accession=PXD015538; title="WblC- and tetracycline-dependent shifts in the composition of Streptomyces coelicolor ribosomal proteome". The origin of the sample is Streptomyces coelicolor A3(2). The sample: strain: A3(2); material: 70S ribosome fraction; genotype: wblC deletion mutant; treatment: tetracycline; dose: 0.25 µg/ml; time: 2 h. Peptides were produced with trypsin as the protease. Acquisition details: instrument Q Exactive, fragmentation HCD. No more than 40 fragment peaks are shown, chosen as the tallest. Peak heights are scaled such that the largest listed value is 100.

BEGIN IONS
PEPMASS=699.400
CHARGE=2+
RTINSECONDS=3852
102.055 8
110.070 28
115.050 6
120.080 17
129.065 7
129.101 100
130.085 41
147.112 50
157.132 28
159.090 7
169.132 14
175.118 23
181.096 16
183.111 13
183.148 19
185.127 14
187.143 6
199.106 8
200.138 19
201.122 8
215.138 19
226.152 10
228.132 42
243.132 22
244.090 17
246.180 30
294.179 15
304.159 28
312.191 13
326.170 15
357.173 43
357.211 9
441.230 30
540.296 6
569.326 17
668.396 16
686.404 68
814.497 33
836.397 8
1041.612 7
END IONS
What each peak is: 147.11 (y1 +K), 246.18 (y2 +V), 686.40 (y6), 814.50 (y7 +K), 1041.61 (y9 +NI), 115.05 (b1 +[Carbamyl]-A), 228.13 (b2 +L), 357.17 (b3 +E), 129.10 (y1-H2O), 130.09 (y1-NH3), 357.21 (y3-H2O), 668.40 (y6-H2O), 200.14 (a2), 181.10 (int(PT-H2O)), 187.14 (int(TL-CO)), 199.11 (int(PT)), 215.14 (int(TL)), 226.15 (int(KP)), 243.13 (int(LE)), 244.09 (int(EN)), 294.18 (int(PTL-H2O)), 312.19 (int(PTL)), 441.23 (int(PTLE)), 540.30 (int(PTLEV)), 102.06 (immonium E)
Candidate peptides: {"[Carbamyl]-ALENIKPTLEVK": "90%"}
PTMs: carbamylation on the N-terminus
Formula: C62H108N16O20
Calculated mass: 1396.7926 Da
Share of listed intensity explained: 72%
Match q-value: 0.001
Observed mass: 1396.785 Da
Order not fixed by the main ion series: N4-I5, P7-E10